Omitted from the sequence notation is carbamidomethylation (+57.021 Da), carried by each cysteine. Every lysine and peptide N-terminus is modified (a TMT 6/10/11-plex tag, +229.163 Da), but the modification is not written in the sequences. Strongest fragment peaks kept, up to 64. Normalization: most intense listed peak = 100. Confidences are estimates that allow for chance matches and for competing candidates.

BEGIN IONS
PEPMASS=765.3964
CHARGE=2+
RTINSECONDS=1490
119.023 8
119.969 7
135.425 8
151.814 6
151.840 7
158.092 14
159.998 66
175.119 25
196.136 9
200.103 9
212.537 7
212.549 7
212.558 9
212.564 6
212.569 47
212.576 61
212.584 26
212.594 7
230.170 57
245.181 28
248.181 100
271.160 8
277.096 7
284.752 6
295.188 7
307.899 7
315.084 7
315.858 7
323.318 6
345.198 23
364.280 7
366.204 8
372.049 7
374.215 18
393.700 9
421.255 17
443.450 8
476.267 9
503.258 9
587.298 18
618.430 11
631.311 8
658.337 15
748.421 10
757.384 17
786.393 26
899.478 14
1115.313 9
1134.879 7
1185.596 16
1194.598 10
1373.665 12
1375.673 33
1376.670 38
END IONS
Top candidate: DNQAQLQEAAGR (very high, 99%)
Elemental formula: C59[13C]4H105N20[15N]O23; Precursor error: -0.9 ppm; Explained intensity: 27%; Bond coverage: 8 of 11; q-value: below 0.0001
Marked peaks: 175.119 is y1, 374.215 is y4, 503.258 is y5, 631.311 is y6, 1185.596 is y11, 345.198 is b1, 587.298 is b3, 658.337 is b4, 786.393 is b5, 899.478 is b6, 158.092 is y1-NH3, 200.103 is int. AAG, 230.170 is intact tag

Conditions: The analysed material came from Synechococcus elongatus PCC 7942 = FACHB-805. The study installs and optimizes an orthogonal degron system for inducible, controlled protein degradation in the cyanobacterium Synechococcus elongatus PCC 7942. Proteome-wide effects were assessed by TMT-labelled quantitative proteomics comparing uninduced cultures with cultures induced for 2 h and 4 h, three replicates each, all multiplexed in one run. The sample: strain: PCC 7942; method: TMT labelling, nanoLC-MS/MS Q Exactive HF-X, HCD DDA; mixed conditions: uninduced, 2 h induced, 4 h induced degron system (3 replicates each). The digesting enzyme was trypsin.